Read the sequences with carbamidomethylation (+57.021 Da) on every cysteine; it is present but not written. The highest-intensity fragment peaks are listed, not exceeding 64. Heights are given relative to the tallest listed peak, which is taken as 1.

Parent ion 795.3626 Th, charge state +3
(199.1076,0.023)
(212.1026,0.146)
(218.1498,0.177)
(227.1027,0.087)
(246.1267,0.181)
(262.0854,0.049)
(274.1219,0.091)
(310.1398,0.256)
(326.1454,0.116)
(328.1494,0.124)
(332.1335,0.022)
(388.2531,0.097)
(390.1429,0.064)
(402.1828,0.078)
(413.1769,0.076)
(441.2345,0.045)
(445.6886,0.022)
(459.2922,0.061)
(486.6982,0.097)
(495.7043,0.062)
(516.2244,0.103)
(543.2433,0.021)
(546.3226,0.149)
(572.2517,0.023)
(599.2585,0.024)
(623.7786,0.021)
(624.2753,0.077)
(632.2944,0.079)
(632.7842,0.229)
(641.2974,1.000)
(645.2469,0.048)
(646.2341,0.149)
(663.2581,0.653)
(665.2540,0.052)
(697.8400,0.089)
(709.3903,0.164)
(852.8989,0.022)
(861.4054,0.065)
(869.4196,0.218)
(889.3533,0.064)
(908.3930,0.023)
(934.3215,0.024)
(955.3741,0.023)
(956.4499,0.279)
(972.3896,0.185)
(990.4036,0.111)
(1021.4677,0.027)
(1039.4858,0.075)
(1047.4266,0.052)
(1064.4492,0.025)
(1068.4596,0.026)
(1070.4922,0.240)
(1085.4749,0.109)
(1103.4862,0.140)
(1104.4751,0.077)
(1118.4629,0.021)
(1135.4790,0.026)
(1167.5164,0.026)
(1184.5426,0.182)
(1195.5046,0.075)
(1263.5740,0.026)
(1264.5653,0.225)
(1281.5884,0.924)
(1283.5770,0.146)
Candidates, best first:
1. CIQNM(+15.99)PETLPNNSCYSAGIAK [0.99]
Mass error: +2.2 ppm | Intensity explained: 89% | Bonds covered: 16 of 20 | Protein: Tumor necrosis factor ligand superfamily member 13B (TNFSF13B, Q9Y275) | Taxon: Homo sapiens | Precursor neutral mass: 2383.066 Da | Order taken from the database: C1-I2, P6-E7, G18-I19, A20-K21
Annotated peaks: 199.1076 (int. PE-CO), 212.1026 (int. PN), 218.1498 (y2), 227.1027 (int. PE), 246.1267 (a2), 262.0854 (int. NM(+15.99)), 274.1219 (b2), 310.1398 (int. PET-H2O), 326.1454 (int. PNN), 328.1494 (int. PET), 388.2531 (y4), 390.1429 (int. QNM(+15.99)), 402.1828 (b3), 413.1769 (int. PNNS), 441.2345 (int. PETL), 459.2922 (y5), 516.2244 (b4), 546.3226 (y6), 599.2585 (b5-CH4SO), 632.2944 (y12-H2O++), 632.7842 (y12-NH3++), 641.2974 (y12++), 645.2469 (b5-H2O), 646.2341 (b5-NH3), 663.2581 (b5), 697.8400 (y13++), 709.3903 (y7), 852.8989 (y16-NH3++), 861.4054 (y16++), 869.4196 (y8), 889.3533 (b7), 956.4499 (y9), 972.3896 (b8-H2O), 990.4036 (b8), 1039.4858 (b9-CH4SO), 1070.4922 (y10), 1085.4749 (b9-H2O), 1103.4862 (b9), 1167.5164 (y11-NH3), 1184.5426 (y11), 1263.5740 (y12-H2O), 1264.5653 (y12-NH3), 1281.5884 (y12)

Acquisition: Sample organism: Homo sapiens. Sample conditions: material: exosomes (extracellular vesicles) from AML blasts; clinical group: acute myeloid leukemia; method: LC-MS/MS, Q Exactive. Peptides were produced with trypsin as the protease. Tandem mass spectra were obtained by HCD.